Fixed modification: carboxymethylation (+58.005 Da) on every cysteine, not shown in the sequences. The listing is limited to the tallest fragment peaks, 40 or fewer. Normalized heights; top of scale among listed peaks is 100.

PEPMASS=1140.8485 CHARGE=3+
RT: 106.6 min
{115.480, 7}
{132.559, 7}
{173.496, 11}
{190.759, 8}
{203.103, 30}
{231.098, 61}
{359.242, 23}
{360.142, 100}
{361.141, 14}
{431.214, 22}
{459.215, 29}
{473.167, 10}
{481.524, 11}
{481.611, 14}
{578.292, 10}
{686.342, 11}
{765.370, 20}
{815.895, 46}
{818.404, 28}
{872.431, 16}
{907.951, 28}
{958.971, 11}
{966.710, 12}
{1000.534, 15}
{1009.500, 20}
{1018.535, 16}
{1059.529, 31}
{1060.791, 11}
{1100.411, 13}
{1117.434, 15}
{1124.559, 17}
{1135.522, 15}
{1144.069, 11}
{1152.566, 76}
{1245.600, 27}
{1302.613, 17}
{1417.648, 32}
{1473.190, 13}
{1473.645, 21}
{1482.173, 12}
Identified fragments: y3 +IAR = 359.242, y7 = 818.404, y9 +SI = 1018.535, y10++ +H = 578.292, y12++ +SE = 686.342, y14++ +GT = 765.370, y15++ +T = 815.895, y16++ +I = 872.431, y17++ +A = 907.951, y20++ +TTT = 1059.529, y22++ +GE = 1152.566, y23++ +W = 1245.600, y24++ +N = 1302.613, y26++ +DD = 1417.648, b2 +TE = 231.098, b3 +E = 360.142, b4 +V = 459.215, b9 = 1117.434, y27-NH3++ = 1473.190, b9-NH3 = 1100.411, a2 = 203.103, a4 = 431.214, internal-QDDN = 473.167
First choice: TEEVQDDNWGETTTAITGTSEHSISQEDIAR
Conf.: 99%
Theoretical neutral mass: 3419.5237 Da; Mass error: -0.0 ppm; Protein: Vang-like protein 1 (VANGL1, Q8TAA9); Measured neutral mass: 3419.524 Da

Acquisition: This sample is of Homo sapiens origin. The sample: material: immortalized podocytes, streptavidin pulldown; treatment: BioID bait Rac1; genotype: wild type. Digestion enzyme: trypsin. Acquisition was done on Orbitrap Fusion.